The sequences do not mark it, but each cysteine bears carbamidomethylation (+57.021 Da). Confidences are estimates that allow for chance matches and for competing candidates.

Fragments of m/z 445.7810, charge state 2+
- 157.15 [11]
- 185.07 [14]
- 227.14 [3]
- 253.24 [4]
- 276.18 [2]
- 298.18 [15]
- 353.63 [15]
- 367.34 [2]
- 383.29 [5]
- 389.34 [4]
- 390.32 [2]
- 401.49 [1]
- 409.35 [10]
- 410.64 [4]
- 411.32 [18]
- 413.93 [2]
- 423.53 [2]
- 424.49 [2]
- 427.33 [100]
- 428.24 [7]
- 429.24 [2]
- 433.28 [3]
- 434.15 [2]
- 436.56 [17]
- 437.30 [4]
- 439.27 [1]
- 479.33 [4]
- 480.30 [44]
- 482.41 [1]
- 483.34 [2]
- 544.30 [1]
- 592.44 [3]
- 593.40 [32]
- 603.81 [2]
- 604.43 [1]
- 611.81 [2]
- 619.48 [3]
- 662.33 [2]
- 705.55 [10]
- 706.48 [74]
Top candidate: AIILPNNK[+8.0142]
Posterior probability: 99%
Monoisotopic mass: 889.5477 Da; Precursor mass error: -0.2 ppm; Share of listed intensity explained: 57%; Cleavages seen: 4 of 7; Organism: Staphylococcus aureus; Residues whose order the peaks leave open: A1-I2, N6-K8
Annotation: {"157.15": "a2", "185.07": "b2", "298.18": "b3", "353.63": "y6^2+", "383.29": "y3", "411.32": "b4", "436.56": "precursor-H2O^2+", "480.30": "y4", "593.40": "y5", "604.43": "b6-H2O", "706.48": "y6"}

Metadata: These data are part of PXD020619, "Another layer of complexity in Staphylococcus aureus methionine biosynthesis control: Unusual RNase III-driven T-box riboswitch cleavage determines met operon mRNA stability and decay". Taxon: Staphylococcus aureus subsp. aureus str. Newman. The peptides result from digestion with trypsin. Fragmentation type: CID. Low-resolution MS/MS; allow 0.5 m/z on fragment masses.